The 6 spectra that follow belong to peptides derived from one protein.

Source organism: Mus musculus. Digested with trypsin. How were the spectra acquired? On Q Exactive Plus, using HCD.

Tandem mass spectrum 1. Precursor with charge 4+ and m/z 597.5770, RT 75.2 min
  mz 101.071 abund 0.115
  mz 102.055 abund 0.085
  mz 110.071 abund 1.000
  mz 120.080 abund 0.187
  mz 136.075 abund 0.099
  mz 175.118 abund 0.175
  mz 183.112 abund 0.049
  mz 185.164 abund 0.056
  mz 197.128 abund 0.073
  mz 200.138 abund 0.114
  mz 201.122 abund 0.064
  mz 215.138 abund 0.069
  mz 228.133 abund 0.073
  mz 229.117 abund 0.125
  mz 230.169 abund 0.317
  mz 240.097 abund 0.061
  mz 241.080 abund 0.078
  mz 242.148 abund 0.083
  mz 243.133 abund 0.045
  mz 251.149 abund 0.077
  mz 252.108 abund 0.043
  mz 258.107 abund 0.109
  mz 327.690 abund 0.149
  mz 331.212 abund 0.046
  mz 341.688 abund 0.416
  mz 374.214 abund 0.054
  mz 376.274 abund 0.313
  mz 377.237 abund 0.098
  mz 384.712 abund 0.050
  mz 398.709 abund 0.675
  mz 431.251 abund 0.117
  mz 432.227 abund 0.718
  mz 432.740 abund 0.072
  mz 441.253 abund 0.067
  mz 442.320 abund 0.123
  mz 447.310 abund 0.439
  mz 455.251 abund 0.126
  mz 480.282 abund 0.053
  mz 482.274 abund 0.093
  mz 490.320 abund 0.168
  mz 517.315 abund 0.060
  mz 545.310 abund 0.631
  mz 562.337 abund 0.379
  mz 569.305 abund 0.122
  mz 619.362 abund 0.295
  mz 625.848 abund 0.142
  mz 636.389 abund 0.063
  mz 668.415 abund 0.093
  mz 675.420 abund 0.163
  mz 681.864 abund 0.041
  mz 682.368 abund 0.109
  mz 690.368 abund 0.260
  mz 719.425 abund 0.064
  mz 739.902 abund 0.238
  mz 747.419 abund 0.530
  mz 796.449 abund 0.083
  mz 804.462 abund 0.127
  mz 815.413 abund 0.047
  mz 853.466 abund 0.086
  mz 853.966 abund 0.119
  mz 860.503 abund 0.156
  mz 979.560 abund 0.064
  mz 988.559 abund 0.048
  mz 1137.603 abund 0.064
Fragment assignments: y1 (175.12); y3++ (331.21); y5++ (431.25); y9++ (690.37); y10++ (739.90); y11++ (796.45); y12++ (853.47); b2 (432.23); b3 (545.31); b4 (682.37); b4++ (341.69); b5++ (398.71); b6++ (455.25); b8 (1137.60); b8++ (569.31); b9++ (625.85); a3 (517.32); internal NL-CO (200.14); internal DL-CO (201.12); internal EL-CO (215.14); internal NL (228.13); internal DL (229.12); internal EL (243.13); internal LH (251.15); internal HN (252.11); immonium E (102.06); immonium H (110.07); immonium F (120.08); cleaved tag (230.17); y12++ M+1 (853.97)
Call: [TMT6plex]-SDLHNLVELFEAEK[TMT6plex]ER
Posterior probability: 99%

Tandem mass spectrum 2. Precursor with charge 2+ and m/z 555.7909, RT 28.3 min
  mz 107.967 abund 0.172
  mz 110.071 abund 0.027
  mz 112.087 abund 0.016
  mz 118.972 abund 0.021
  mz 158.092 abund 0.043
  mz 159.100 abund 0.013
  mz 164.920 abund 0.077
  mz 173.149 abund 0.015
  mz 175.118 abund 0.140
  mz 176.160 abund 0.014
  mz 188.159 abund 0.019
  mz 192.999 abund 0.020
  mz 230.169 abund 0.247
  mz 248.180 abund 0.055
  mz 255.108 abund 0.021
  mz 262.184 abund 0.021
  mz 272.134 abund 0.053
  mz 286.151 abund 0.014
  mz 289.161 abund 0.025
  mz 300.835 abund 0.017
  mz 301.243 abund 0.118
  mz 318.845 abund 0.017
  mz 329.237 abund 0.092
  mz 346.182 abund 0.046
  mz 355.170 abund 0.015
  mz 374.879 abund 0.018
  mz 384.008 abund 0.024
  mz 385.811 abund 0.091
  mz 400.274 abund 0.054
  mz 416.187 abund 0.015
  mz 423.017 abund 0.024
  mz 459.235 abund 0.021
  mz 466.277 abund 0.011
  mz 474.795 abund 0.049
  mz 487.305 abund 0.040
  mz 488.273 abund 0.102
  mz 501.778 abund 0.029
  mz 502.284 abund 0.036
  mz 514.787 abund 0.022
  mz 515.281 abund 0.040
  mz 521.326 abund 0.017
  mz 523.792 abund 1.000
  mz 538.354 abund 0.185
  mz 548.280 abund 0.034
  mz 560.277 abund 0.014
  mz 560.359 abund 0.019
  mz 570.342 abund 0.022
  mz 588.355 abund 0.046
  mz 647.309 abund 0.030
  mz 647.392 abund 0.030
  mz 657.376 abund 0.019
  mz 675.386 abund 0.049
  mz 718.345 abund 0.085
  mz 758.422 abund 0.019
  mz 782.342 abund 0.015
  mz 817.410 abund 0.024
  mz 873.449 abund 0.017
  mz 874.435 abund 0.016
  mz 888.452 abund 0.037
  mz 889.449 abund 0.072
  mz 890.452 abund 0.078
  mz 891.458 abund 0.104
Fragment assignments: y1 (175.12); y2 (289.16); y7 (782.34); b1 (329.24); b2 (400.27); b3 (487.31); b4 (588.36); b5 (675.39); y1-NH3 (158.09); y2-NH3 (272.13); y5-CH4SO (560.28); y6-CH4SO (647.31); y7-CH4SO (718.35); b4-H2O (570.34); b5-H2O (657.38); b6-CH4SO (758.42); a1 (301.24); a4 (560.36); a5 (647.39); parent-CH4SO++ (523.79); immonium R-NH3 (112.09); cleaved tag (230.17)
Call: [TMT6plex]-VASTSM[Oxidation]NR
Posterior probability: 99%

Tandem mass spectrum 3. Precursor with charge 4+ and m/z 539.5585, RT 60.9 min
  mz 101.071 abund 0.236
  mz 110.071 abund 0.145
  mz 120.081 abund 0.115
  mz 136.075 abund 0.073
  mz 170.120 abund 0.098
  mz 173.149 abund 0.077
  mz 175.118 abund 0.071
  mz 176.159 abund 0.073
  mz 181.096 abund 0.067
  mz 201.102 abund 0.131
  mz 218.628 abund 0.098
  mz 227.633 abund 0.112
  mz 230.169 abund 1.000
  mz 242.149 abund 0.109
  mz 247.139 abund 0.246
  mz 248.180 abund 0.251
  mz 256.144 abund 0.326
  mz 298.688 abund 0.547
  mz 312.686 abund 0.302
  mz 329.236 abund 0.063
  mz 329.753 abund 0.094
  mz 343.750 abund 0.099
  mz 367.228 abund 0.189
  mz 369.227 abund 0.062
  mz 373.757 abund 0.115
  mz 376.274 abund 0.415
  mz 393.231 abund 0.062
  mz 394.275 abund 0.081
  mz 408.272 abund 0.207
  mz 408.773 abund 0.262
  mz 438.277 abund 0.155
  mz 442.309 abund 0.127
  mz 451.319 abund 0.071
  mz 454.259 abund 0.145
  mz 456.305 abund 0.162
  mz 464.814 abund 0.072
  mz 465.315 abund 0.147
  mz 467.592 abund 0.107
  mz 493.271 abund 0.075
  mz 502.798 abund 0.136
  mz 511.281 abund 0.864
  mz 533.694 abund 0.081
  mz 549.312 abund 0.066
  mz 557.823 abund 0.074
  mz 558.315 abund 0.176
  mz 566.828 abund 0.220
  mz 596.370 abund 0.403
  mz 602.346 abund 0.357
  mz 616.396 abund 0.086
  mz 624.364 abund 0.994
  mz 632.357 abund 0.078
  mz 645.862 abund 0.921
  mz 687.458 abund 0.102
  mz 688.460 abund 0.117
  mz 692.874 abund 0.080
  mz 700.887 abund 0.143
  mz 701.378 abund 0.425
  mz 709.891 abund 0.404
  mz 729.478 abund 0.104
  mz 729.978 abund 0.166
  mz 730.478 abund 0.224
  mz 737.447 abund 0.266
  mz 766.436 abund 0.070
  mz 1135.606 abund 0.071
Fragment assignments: y1 (376.27); y4++ (373.76); y5++ (438.28); y6++ (502.80); y7++ (566.83); y8++ (602.35); y9++ (645.86); y10++ (709.89); y11++ (766.44); b1 (367.23); b2 (454.26); b2++ (227.63); b3 (511.28); b3++ (256.14); b4 (624.36); b4++ (312.69); b5 (737.45); b5++ (369.23); y3-NH3 (616.40); y4-NH3 (729.48); y7-H2O++ (557.82); y7-NH3++ (558.32); y10-H2O++ (700.89); y10-NH3++ (701.38); b2-H2O++ (218.63); b3-H2O (493.27); b3-H2O++ (247.14); a4 (596.37); internal LQ (242.15); immonium Q (101.07); immonium H (110.07); cleaved tag (230.17)
Call: [TMT6plex]-HSGLLQSAQEELTRK[TMT6plex]
Posterior probability: 99%

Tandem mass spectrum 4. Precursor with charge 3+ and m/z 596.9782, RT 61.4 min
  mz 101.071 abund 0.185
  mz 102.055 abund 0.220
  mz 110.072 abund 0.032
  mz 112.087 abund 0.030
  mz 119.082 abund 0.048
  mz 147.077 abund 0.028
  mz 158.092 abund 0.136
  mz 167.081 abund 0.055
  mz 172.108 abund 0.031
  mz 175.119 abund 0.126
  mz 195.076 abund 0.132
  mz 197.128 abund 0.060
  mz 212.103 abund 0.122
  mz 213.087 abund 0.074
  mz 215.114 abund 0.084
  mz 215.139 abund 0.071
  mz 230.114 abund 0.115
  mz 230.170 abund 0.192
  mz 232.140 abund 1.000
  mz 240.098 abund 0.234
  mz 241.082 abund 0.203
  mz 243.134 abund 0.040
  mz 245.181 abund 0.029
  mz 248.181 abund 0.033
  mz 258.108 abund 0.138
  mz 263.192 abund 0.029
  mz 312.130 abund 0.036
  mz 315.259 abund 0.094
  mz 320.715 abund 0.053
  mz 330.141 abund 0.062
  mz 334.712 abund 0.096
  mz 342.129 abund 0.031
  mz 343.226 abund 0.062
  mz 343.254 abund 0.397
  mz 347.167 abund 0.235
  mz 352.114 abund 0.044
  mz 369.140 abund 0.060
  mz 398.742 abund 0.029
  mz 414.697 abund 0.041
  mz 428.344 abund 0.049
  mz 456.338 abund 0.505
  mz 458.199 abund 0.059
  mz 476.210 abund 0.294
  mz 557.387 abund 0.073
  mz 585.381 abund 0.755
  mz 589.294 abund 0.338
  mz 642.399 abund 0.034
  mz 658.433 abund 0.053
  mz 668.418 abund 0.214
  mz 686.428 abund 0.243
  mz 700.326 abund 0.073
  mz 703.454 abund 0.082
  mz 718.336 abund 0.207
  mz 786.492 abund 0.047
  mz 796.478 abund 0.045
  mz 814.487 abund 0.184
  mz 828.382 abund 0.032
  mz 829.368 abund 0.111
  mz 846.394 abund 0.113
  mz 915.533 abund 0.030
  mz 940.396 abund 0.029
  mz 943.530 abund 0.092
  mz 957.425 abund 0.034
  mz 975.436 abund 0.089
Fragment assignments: y1 (175.12); y2 (232.14); y3 (347.17); y4 (476.21); y5 (589.29); y6 (718.34); y7 (846.39); y8 (975.44); b1 (343.25); b2 (456.34); b3 (585.38); b4 (686.43); b5 (814.49); b6 (943.53); y1-NH3 (158.09); y2-NH3 (215.11); y3-NH3 (330.14); y4-H2O (458.20); y6-H2O (700.33); y7-H2O (828.38); y7-NH3 (829.37); y7-H2O++ (414.70); y8-H2O (957.43); b4-H2O (668.42); b5-H2O (796.48); a1 (315.26); a2 (428.34); a3 (557.39); a4 (658.43); a5 (786.49); a6 (915.53); internal TQ-H2O (212.10); internal LE-CO (215.14); internal TQ (230.11); internal QE-H2O (240.10); internal LE (243.13); internal QE (258.11); immonium Q (101.07); immonium E (102.06); immonium R-NH3 (112.09); cleaved tag (230.17)
Call: [TMT6plex]-LLETQEQEIEDGR
Posterior probability: 99%

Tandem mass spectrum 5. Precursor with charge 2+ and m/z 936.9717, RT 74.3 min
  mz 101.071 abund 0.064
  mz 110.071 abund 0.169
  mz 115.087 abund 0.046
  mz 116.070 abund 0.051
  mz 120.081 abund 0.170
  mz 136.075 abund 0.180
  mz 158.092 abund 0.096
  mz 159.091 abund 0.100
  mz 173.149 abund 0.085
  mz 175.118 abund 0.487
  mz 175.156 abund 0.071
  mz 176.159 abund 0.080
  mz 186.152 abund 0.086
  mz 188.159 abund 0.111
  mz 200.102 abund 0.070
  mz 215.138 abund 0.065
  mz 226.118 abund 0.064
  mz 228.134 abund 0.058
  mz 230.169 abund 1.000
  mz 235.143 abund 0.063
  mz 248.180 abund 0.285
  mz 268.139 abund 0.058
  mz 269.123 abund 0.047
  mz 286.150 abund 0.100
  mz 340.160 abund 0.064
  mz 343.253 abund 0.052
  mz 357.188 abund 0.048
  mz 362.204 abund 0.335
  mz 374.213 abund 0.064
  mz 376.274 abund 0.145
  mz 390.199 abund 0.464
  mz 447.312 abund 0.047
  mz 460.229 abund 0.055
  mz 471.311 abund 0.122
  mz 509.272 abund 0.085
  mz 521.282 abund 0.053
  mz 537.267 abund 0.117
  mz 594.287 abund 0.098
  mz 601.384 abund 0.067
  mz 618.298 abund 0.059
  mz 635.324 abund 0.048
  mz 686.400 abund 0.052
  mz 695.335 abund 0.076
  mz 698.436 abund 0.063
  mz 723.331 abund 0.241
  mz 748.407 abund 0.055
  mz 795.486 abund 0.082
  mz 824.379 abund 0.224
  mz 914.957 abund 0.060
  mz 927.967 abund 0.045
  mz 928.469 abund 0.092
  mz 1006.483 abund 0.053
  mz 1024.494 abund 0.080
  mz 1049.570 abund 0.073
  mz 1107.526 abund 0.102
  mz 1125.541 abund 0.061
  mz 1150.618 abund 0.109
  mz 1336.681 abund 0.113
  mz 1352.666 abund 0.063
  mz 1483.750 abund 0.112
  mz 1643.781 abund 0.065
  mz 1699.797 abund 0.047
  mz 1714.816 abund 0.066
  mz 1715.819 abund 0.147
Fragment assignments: y1 (175.12); y3 (374.21); y4 (521.28); y5 (635.32); y6 (748.41); y9 (1049.57); y10 (1150.62); y12 (1336.68); y13 (1483.75); b1 (390.20); b2 (537.27); b3 (594.29); b4 (723.33); b5 (824.38); b7 (1024.49); b8 (1125.54); b10 (1352.67); y1-NH3 (158.09); y2-NH3 (286.15); y3-NH3 (357.19); y5-NH3 (618.30); y8-NH3++ (460.23); b7-H2O (1006.48); b8-H2O (1107.53); a1 (362.20); a2 (509.27); a4 (695.34); parent-H2O++ (927.97); parent-NH3++ (928.47); internal AQ (200.10); internal TL (215.14); internal LN (228.13); immonium Q (101.07); immonium F (120.08); cleaved tag (230.17)
Call: [TMT6plex]-C[Carbamidomethyl]FGETLSTLNFAQR
Posterior probability: 99%

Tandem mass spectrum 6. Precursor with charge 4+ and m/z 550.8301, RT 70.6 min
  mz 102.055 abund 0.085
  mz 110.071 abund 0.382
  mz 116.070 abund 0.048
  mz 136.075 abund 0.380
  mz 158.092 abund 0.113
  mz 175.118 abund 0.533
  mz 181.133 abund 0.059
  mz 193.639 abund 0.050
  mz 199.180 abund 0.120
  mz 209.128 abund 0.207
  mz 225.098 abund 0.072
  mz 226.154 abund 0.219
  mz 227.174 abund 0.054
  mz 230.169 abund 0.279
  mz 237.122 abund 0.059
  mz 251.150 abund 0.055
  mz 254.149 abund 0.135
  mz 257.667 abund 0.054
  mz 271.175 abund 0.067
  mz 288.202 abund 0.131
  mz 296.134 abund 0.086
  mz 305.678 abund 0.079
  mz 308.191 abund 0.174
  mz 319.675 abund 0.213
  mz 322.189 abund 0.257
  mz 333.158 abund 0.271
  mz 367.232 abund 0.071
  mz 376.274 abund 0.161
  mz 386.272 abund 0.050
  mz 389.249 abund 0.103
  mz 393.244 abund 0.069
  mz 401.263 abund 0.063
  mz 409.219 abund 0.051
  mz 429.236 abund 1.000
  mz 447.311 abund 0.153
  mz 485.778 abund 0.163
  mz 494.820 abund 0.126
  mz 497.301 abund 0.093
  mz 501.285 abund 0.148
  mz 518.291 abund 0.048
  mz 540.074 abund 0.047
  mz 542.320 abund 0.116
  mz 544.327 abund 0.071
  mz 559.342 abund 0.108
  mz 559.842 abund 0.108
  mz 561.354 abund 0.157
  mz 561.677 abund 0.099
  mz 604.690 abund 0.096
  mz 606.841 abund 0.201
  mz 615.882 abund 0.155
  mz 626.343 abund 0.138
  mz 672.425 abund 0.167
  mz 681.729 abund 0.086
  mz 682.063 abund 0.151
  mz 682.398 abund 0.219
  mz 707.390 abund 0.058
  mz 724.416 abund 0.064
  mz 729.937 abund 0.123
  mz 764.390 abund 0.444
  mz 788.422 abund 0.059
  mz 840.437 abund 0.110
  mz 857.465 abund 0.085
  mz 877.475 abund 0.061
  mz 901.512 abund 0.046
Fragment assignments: y1 (175.12); y2 (288.20); y3 (389.25); y4 (518.29); y6++ (494.82); y7++ (559.34); y8++ (615.88); y9++ (672.43); y10++ (729.94); b1 (386.27); b1++ (193.64); b2++ (257.67); b3++ (322.19); b5 (857.47); b5++ (429.24); b6++ (485.78); b7++ (542.32); b8++ (606.84); b10+++ (561.68); b11+++ (604.69); y1-NH3 (158.09); y2-NH3 (271.18); b2-NH3 (497.30); b3-NH3 (626.34); b5-NH3 (840.44); internal IL-CO (199.18); internal IL (227.17); immonium E (102.06); cleaved tag (230.17); y7++ M+1 (559.84)
Call: [TMT6plex]-RQEVDILELK[TMT6plex]ETLR
Posterior probability: 99%

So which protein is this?
Kinesin-like protein KIF15 (Kif15, Q6P9L6).

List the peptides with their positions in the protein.
VASTSMNR (224-231), CFGETLSTLNFAQR (346-359), SDLHNLVELFEAEKER (897-912), RQEVDILELKETLR (1035-1048), HSGLLQSAQEELTRK (1082-1096), LLETQEQEIEDGR (1155-1167).

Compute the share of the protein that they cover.
6% (80 of 1387 residues).